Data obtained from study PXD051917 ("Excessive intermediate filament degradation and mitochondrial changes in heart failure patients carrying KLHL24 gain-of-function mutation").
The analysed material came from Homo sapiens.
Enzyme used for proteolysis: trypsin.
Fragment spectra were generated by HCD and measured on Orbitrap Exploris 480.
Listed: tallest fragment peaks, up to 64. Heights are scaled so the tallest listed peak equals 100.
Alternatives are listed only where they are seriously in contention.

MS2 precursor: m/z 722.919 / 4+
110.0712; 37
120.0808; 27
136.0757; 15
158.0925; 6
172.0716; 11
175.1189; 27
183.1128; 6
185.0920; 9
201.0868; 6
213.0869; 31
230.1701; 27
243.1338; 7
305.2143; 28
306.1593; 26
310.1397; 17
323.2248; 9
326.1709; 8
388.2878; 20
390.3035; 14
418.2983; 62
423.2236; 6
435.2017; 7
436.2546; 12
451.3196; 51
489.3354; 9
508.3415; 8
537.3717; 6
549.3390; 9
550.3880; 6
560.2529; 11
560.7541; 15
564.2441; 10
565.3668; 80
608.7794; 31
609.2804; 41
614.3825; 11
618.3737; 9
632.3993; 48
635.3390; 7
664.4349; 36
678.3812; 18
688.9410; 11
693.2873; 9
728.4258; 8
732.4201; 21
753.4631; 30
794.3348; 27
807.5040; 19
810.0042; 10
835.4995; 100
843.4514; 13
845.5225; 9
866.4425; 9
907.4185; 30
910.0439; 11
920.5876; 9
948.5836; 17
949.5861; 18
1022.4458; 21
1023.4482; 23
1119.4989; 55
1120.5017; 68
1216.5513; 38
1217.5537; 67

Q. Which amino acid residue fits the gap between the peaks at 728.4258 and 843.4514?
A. The peaks are 115.0256 apart, matching aspartate (D) with residue mass 115.0269.

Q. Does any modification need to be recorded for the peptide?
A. Yes, this peptide carries a TMTpro tag on the N-terminus, a TMTpro tag on K6 and a TMTpro tag on K17.

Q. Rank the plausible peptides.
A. [TMTpro]-IAENVK[TMTpro]LELAEVQDNYK[TMTpro]
Conf.: 99%

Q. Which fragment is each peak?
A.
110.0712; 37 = ?
120.0808; 27 = ?
136.0757; 15 = immonium Y
158.0925; 6 = ?
172.0716; 11 = ?
175.1189; 27 = ?
183.1128; 6 = ?
185.0920; 9 = ?
201.0868; 6 = ?
213.0869; 31 = ?
230.1701; 27 = ?
243.1338; 7 = ?
305.2143; 28 = whole tag
306.1593; 26 = ?
310.1397; 17 = ?
323.2248; 9 = ?
326.1709; 8 = ?
388.2878; 20 = ?
390.3035; 14 = a1
418.2983; 62 = b1
423.2236; 6 = ?
435.2017; 7 = ?
436.2546; 12 = ?
451.3196; 51 = y1
489.3354; 9 = b2
508.3415; 8 = ?
537.3717; 6 = ?
549.3390; 9 = ?
550.3880; 6 = ?
560.2529; 11 = ?
560.7541; 15 = ?
564.2441; 10 = ?
565.3668; 80 = ?
608.7794; 31 = ?
609.2804; 41 = ?
614.3825; 11 = y2
618.3737; 9 = b3
632.3993; 48 = b6^2
635.3390; 7 = ?
664.4349; 36 = ?
678.3812; 18 = ?
688.9410; 11 = b7^2
693.2873; 9 = ?
728.4258; 8 = y3
732.4201; 21 = b4
753.4631; 30 = b8^2
794.3348; 27 = ?
807.5040; 19 = ?
810.0042; 10 = b9^2
835.4995; 100 = ?
843.4514; 13 = y4
845.5225; 9 = b10^2
866.4425; 9 = ?
907.4185; 30 = ?
910.0439; 11 = b11^2
920.5876; 9 = ?
948.5836; 17 = ?
949.5861; 18 = ?
1022.4458; 21 = ?
1023.4482; 23 = ?
1119.4989; 55 = ?
1120.5017; 68 = ?
1216.5513; 38 = ?
1217.5537; 67 = ?
Probable co-eluting peptide: [TMTpro]-LFVGNLPPDITEEEMR, charge 3, m/z 722.05; its peaks: y1 175.1189, y2 306.1593, y3 435.2017, y4 564.2441, b2 565.3668, b3 664.4349, y5 693.2873, y6 794.3348, b5 835.4995, y7 907.4185, b6 948.5836, y8 1022.4458, y9 1119.4989, y10 1216.5513